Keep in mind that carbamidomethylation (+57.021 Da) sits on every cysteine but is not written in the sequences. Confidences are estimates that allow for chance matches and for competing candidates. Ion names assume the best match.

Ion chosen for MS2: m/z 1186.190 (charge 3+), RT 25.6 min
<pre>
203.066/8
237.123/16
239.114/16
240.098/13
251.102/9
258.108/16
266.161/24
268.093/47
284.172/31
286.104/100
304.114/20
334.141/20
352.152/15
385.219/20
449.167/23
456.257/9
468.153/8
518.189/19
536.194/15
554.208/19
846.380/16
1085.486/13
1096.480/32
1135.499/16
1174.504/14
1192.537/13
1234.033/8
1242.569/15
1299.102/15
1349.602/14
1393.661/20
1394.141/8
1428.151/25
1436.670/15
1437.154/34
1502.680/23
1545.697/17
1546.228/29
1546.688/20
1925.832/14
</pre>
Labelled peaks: 284.172: y2 +HK | 385.219: y3 +T | 456.257: y4 +A | 846.380: y7 +TCE | 1096.480: y9 +SY | 1925.832: y15 | 1135.499: y18(2+) +TKD | 1242.569: y20(2+) +TL | 1299.102: y21(2+) +L | 1349.602: y22(2+) +T | 1436.670: y24(2+) +SS | 1545.697: y26(2+) +SM | 203.066: b2 +DS | 304.114: b3 +T | 554.208: b5 +YS | 1174.504: b11 | 266.161: y2-18 | 1234.033: y20-17(2+) | 1428.151: y24-17(2+) | 286.104: b3-18 | 449.167: b4-18 | 536.194: b5-18 | 239.114: TH internal | 251.102: YS internal | 334.141: STY-18 internal | 352.152: STY internal
First choice: DSTYSMSSTLTLTKDEYERHN[+0.9840]SYTCEATHK, fairly confident
Modifications: deamidation on N21
Chemical formula: C148H226N40O58S2
Monoisotopic mass: 3555.5406 Da
Backbone bonds with an ion: 16 of 29
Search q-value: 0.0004
Measured neutral mass: 3555.548 Da
Residues the ladder does not order: D1-S2, T13-D15, E16-N21, S22-Y23, T24-E26, H29-K30

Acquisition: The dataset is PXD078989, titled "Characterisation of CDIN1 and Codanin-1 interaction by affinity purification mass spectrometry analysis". Species sampled: Homo sapiens. The sample: strain: HUDEP-2. The digest was prepared with trypsin. The spectra come from Q Exactive, and fragmentation was by HCD.